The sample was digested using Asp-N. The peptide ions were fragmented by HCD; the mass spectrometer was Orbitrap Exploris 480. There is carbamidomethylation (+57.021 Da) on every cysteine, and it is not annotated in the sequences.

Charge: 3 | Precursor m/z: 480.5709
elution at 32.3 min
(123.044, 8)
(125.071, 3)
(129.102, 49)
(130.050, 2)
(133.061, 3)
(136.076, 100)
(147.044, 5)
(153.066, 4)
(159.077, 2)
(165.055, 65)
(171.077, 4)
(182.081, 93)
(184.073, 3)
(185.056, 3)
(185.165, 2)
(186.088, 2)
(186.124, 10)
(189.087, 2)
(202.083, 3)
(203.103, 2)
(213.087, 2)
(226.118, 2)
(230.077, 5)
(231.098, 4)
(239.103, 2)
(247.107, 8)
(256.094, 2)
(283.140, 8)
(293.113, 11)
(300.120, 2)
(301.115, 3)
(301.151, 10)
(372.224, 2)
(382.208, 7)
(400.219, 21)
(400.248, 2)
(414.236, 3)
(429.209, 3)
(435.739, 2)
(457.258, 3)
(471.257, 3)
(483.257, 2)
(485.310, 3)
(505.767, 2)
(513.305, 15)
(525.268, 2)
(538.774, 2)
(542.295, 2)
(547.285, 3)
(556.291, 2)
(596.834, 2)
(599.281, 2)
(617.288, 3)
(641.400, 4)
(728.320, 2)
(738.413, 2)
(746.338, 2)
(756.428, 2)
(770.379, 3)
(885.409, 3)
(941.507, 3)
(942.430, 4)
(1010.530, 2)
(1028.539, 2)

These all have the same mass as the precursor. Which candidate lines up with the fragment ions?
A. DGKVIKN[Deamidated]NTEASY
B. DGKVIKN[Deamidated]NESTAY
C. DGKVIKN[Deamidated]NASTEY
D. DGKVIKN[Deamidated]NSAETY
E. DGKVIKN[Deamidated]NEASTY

Candidate C.

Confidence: probable
Runners-up: DGKVIKNN[Deamidated]ASTEY [unlikely]
Interpreted peaks, taking the likeliest candidate: imm(Y) at 136.076; internal AS at 159.077; internal ST-H2O at 171.077; y1+ at 182.081; internal NA at 186.088; internal GK at 186.124; internal ST at 189.087; internal N[Deamidated]N-CO at 202.083; internal TE-CO at 203.103; internal TE-H2O at 213.087; internal N[Deamidated]N at 230.077; internal TE at 231.098; b3-H2O+ at 283.140; y2-H2O+ at 293.113; internal N[Deamidated]NA at 301.115; b3+ at 301.151; a4+ at 372.224; b4-H2O+ at 382.208; b4+ at 400.219; internal KN[Deamidated]NA at 429.209; b8++ at 435.739; b9++ at 471.257; a5+ at 485.310; b10-H2O++ at 505.767; b5+ at 513.305; b11-H2O++ at 556.291; b6+ at 641.400; b7-H2O+ at 738.413; b7+ at 756.428; b9+ at 941.507; b10-H2O+ at 1010.530; b10+ at 1028.539